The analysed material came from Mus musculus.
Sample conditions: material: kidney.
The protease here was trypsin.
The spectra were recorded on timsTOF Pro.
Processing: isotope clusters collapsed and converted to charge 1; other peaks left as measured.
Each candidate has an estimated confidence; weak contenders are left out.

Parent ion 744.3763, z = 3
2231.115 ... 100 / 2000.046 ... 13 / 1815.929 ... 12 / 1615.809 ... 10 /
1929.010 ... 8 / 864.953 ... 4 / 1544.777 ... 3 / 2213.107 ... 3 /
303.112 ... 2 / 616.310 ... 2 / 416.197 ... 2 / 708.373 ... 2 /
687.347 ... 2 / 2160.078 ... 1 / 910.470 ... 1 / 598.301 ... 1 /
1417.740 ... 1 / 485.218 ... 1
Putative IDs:
1. AC[Carbamidomethyl]ALSIAESC[Carbamidomethyl]RPGDK[Lactyl]VPSIK (doubtful)
Precursor neutral mass: 2230.107 Da
Fragment assignments: {"b_3": 303.112, "b_4": 416.197, "b_5-H2O": 485.218, "b_6-H2O": 598.301, "b_6": 616.310, "b_7": 687.347, "y_12²⁺": 708.373, "y_15²⁺": 864.953, "y_13": 1544.777, "y_14": 1615.809, "y_16": 1815.929, "y_17": 1929.010, "y_18": 2000.046, "y_19": 2160.078, "p": 2231.115}